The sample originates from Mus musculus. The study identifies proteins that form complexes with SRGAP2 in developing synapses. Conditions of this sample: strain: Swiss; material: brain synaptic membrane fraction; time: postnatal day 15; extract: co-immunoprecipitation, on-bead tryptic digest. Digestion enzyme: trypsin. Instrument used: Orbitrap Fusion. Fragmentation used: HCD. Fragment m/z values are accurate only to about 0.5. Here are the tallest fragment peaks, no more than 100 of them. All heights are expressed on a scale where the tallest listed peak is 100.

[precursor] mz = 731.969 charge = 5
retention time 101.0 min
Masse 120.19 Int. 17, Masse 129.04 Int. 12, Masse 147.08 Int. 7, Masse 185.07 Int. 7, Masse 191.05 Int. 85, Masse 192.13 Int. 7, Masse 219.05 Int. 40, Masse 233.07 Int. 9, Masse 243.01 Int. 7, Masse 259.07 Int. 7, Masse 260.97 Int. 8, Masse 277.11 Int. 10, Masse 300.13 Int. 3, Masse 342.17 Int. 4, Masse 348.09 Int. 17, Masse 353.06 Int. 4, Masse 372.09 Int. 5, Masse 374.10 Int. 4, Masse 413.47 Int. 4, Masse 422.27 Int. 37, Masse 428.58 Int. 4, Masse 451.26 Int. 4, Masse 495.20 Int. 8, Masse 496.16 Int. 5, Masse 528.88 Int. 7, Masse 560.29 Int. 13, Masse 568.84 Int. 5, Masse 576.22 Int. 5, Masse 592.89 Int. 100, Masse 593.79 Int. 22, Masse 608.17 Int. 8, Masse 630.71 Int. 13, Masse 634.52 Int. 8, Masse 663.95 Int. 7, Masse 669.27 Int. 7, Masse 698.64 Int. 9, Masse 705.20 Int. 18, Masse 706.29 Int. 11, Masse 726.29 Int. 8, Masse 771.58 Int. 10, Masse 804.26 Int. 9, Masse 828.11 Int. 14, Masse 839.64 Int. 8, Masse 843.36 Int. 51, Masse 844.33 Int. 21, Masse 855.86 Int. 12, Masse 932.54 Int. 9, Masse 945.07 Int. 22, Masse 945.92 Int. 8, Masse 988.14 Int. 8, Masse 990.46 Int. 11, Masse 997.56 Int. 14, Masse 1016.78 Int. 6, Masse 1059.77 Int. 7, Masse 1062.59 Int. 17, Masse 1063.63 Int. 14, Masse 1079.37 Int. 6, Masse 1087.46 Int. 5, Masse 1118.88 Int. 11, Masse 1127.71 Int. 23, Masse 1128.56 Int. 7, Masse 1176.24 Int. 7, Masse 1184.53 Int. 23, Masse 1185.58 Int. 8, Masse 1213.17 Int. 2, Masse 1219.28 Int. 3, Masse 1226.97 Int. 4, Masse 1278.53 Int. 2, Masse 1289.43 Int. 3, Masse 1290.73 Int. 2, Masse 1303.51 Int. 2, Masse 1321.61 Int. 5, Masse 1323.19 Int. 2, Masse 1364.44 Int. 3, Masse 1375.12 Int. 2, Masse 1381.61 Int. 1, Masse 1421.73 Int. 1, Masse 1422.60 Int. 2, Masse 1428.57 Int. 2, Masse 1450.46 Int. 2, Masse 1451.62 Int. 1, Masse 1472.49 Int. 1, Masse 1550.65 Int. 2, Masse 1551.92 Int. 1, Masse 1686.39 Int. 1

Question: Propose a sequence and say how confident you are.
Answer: AFEMEFDLDKALEEVPIHIEDPPFPSVRQEK
Confidence: 99%
Also possible: nothing close

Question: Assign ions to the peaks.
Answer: 120.19 Imm-F | 129.04 y1-H2O | 147.08 y1 | 191.05 a2 | 219.05 b2 | 259.07 y2-NH3 | 348.09 b3 | 422.27 y7^2+ | 560.29 y4 | 592.89 y10^2+ | 608.17 b5 | 771.58 y13^2+ | 843.36 y7 | 844.33 y7 isotope | 945.07 y16^2+ | 990.46 y8 | 1087.46 y9 | 1127.71 b29^3+ | 1184.53 y10 | 1185.58 y10 isotope | 1428.57 y12

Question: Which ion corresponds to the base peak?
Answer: m/z 592.89 corresponds to y10^2+, i.e. the last 10 residues (PPFPSVRQEK), charge 2+.

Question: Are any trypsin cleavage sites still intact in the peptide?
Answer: 2, on the C-terminal side of K10 and R28.

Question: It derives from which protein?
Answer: F-actin-uncapping protein LRRC16A (Carmil1, Q6EDY6), residues 939 to 969.

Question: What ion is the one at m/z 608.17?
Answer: m/z 608.17 is labelled b5, which refers to the first 5 residues (AFEME), charge 1+.